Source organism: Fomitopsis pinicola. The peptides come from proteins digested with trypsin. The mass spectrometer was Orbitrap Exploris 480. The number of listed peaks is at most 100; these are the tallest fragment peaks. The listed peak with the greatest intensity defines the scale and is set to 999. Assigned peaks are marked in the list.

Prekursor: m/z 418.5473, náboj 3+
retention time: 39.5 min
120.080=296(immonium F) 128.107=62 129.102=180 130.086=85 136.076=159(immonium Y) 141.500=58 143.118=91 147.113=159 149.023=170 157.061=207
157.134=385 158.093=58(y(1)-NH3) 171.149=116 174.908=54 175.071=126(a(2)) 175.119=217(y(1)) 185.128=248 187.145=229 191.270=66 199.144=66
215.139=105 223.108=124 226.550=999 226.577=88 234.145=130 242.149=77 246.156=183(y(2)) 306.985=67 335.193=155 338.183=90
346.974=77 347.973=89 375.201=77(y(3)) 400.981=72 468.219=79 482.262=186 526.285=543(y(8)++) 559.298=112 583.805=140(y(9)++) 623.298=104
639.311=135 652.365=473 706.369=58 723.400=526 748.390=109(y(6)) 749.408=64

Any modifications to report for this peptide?
Nope.

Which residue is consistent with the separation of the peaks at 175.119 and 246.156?
The match is alanine (A): gap 71.037, residue mass 71.037.

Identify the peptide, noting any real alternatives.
{"SDFRPYLEAR": "99%"}
Probable second peptide in the scan: IAGIFTSK/2 at m/z 418.75, with y(1) 147.113, b(2) 185.128, y(2) 234.145, b(3) 242.149, y(3) 335.193, y(4) 482.262, y(6) 652.365, y(7) 723.400